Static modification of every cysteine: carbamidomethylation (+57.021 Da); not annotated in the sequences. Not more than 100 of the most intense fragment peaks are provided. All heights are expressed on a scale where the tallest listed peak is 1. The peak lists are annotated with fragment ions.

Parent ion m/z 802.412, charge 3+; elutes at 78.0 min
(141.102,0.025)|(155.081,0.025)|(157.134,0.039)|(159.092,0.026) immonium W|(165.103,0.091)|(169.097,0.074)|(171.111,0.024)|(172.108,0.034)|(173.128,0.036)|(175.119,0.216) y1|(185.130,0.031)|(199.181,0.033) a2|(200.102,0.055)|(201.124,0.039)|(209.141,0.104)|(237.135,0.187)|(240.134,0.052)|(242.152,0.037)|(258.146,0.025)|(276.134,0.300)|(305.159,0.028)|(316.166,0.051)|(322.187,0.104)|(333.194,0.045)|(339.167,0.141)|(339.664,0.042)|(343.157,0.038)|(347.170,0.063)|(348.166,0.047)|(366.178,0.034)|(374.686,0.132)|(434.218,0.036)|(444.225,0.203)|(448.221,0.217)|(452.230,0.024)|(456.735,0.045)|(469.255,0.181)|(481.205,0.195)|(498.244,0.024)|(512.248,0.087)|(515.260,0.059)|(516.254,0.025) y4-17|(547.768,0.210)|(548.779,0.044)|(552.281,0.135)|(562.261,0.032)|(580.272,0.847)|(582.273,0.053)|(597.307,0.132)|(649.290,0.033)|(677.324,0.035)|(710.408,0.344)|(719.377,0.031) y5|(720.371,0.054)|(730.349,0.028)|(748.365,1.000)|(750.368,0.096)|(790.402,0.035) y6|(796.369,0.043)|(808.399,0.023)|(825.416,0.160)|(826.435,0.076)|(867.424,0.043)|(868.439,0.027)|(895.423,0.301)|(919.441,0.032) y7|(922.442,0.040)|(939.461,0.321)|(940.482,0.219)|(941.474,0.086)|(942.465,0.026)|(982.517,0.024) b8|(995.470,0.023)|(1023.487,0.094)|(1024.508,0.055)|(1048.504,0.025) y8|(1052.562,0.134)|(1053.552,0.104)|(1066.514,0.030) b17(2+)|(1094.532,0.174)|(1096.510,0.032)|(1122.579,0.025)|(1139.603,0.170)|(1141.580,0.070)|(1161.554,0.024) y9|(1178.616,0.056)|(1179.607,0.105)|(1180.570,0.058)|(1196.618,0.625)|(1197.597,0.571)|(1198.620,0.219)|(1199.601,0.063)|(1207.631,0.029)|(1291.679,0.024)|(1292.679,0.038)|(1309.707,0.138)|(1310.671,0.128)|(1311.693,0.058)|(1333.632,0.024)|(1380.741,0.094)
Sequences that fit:
#1 LLELHVNYYVLEEAWCVVR - 0.90
Modifications: only the fixed ones | Elemental formula: C112H169N27O30S | Observed mass: 2404.214 Da

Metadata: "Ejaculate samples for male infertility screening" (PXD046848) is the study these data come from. The sample was taken from Homo sapiens. Conditions of this sample: material: whole ejaculate; clinical group: healthy normozoospermic fertile. The digestion used trypsin. What were the spectra measured on? Q Exactive HF.